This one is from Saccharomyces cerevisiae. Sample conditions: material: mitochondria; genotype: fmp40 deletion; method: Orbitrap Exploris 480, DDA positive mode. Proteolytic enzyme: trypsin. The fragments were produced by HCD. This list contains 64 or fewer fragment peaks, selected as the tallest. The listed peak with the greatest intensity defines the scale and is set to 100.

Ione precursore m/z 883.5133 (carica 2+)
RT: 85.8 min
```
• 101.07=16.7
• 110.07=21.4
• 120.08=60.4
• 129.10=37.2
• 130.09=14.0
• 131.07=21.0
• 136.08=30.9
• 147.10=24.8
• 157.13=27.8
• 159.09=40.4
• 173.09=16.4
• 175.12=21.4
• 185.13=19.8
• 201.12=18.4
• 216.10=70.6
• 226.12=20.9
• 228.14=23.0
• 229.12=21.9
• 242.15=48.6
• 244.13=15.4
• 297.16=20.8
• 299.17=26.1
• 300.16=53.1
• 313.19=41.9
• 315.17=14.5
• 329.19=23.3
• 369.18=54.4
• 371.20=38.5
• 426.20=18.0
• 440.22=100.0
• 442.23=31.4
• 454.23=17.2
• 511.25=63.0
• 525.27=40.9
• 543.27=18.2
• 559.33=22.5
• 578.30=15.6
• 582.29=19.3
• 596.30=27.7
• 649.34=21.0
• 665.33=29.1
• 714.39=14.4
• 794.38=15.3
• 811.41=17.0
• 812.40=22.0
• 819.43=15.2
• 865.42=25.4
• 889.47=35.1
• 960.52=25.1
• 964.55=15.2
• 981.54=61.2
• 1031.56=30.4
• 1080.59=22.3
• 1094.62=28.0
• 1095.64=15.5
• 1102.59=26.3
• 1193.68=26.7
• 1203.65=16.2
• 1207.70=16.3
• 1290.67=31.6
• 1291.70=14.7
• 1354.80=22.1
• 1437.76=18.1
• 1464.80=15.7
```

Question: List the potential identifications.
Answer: AIGAVFILPAVYFAVSK
Match confidence: strong, 90%

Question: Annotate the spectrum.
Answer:
714.39: y_6
981.54: y_9
1094.62: y_10
1207.70: y_11
1354.80: y_12
185.13: b_2
242.15: b_3
313.19: b_4
559.33: b_6
129.10: y_1-H2O
130.09: y_1-NH3
157.13: a_2
228.14: int(GAV)
578.30: int(PAVYF)
649.34: int(PAVYFA)
120.08: Imm-F
136.08: Imm-Y